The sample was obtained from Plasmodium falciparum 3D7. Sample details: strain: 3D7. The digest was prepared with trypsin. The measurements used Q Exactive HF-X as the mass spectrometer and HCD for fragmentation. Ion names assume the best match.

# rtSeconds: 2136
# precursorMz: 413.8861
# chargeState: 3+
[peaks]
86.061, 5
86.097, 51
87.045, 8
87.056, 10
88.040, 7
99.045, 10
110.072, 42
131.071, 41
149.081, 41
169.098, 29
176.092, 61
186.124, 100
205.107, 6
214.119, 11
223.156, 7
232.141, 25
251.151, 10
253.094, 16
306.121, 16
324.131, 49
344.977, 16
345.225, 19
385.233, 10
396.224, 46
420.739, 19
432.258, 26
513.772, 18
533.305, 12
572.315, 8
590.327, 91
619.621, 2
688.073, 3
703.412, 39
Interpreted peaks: 232.141: y2 +GR | 345.225: y3 +L | 432.258: y4 +S | 533.305: y5 +T | 590.327: y6 +G | 703.412: y7 +L | 420.739: y8^2+ +H | 513.772: y10^2+ +AD | 214.119: b2 +NV | 572.315: y6-H2O | 87.056: a1 | 186.124: a2 | 223.156: int(HL-CO) | 251.151: int(HL) | 253.094: int(DH) | 324.131: int(ADH) | 86.097: imm L/I | 88.040: imm D | 110.072: imm H
Proposed peptide: NVADHLGTSLGR
Assignment confidence: 99%
Elemental formula: C51H86N18O18
Mass error: -0.2 ppm
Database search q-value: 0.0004
From protein: ribose-phosphate diphosphokinase (PF3D7_1325100, Q8IE67)
Measured neutral mass: 1238.636 Da